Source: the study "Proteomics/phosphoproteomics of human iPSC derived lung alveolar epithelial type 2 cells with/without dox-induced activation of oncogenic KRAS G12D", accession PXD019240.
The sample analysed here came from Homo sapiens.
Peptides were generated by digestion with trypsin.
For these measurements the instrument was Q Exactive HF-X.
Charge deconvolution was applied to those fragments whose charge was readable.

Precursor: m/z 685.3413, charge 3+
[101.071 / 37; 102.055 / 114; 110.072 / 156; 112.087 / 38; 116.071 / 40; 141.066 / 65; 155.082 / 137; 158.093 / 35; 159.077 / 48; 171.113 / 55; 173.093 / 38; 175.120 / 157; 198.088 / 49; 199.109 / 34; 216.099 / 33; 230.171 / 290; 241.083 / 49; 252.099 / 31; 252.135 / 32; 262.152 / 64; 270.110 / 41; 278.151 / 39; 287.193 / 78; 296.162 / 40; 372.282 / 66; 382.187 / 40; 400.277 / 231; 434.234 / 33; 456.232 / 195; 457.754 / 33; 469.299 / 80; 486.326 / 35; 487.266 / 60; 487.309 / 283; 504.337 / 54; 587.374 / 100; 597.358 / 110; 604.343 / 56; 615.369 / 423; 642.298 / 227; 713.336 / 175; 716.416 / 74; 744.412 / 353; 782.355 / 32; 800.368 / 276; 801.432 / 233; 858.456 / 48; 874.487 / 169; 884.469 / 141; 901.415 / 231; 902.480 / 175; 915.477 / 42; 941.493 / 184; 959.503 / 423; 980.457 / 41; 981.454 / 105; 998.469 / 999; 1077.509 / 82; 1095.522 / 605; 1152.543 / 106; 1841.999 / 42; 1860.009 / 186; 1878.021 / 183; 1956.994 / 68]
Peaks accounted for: 101.07 = imm(Q), 102.06 = imm(E), 110.07 = imm(H), 112.09 = imm(R-NH3), 141.07 = int GT-H2O, 155.08 = int GP, 158.09 = y1-NH3, 159.08 = int GT, 171.11 = int PT-CO, 175.12 = y1, 198.09 = int SQ-H2O, 199.11 = int PT, 216.10 = int SQ, 230.17 = whole tag, 252.14 = int GPP, 262.15 = y2, 278.15 = int PPT-H2O, 287.19 = b1, 296.16 = int PPT, 372.28 = a2, 382.19 = y3-NH3, 400.28 = b2, 456.23 = y4, 469.30 = b3-H2O, 487.31 = b3, 587.37 = a4, 597.36 = b4-H2O, 615.37 = b4, 642.30 = y6, 713.34 = y7, 716.42 = a5, 744.41 = b5, 782.36 = y8-H2O, 800.37 = y8, 801.43 = b6, 874.49 = a7, 884.47 = b7-H2O, 901.42 = y9, 902.48 = b7, 941.49 = b8-H2O, 959.50 = b8, 980.46 = y10-H2O, 998.47 = y10, 1077.51 = y11-H2O, 1095.52 = y11, 1152.54 = y12
Interpretation: [TMT6plex]-GLSQEGTGPPTSAGEGHSR, 0.99
Modifications: a TMT 6/10/11-plex tag on the N-terminus; Elemental formula: C81[13C]4H137N26[15N]O32; Theoretical neutral mass: 2053.0027 Da; Error: -0.3 ppm; Share of listed intensity explained: 87%; Bonds covered: 16 of 18; Protein: E3 ubiquitin-protein ligase RNF213 (RNF213, Q63HN8); Location: 215-233; Species: Homo sapiens; Order taken from the database: G14-E15, G16-H17